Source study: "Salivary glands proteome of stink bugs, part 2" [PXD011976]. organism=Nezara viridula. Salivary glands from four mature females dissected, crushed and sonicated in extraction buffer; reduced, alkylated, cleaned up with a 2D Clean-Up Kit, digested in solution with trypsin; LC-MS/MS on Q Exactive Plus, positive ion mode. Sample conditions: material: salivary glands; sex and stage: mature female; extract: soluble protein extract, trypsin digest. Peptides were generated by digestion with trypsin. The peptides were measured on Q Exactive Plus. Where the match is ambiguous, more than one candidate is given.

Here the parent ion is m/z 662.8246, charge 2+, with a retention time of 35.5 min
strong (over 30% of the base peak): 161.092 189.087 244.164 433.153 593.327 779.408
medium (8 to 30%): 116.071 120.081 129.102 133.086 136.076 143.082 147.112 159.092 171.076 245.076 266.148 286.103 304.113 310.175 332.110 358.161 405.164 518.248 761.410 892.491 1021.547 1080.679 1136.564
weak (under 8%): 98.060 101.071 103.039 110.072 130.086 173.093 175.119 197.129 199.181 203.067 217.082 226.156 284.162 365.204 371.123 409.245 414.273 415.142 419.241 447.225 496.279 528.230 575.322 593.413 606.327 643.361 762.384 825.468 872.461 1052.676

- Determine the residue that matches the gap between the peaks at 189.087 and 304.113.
  The step is 115.026; aspartate (D) has residue mass 115.027 and matches it.

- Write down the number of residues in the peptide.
  11 residues in total.

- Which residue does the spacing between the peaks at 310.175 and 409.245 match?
  The gap amounts to 99.070; the matching residue is valine (V) at residue mass 99.068.

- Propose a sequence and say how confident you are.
  TSDEIWPSVYK, probability 99%

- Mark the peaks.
  y1 = 147.112, y2 = 310.175, y3 = 409.245, y4 = 496.279, y5 = 593.327, y6 = 779.408, y7 = 892.491, y8 = 1021.547, y9 = 1136.564, b2 = 189.087, b3 = 304.113, b4 = 433.153, y1-H2O = 129.102, y1-NH3 = 130.086, y5-H2O = 575.322, y6-H2O = 761.410, y6-NH3 = 762.384, b2-H2O = 171.076, b3-H2O = 286.103, b4-H2O = 415.142, b5-H2O = 528.230, a2 = 161.092, a4 = 405.164, internal SD = 203.067, internal DE-CO = 217.082, internal DE = 245.076, internal PSV-H2O = 266.148, internal PSV = 284.162, internal SDE = 332.110, internal DEI = 358.161, internal PSVY = 447.225, imm(Y) = 136.076, imm(W) = 159.092

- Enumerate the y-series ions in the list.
  y1, y2, y3, y4, y5, y6, y7, y8 and y9.

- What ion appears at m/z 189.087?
  m/z 189.087 corresponds to b2, i.e. the first 2 residues (TS), charge 1+.

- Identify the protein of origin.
  GTP:AMP phosphotransferase, mitochondrial (Adk3, A0A9P0HKY6), residues 197 to 207.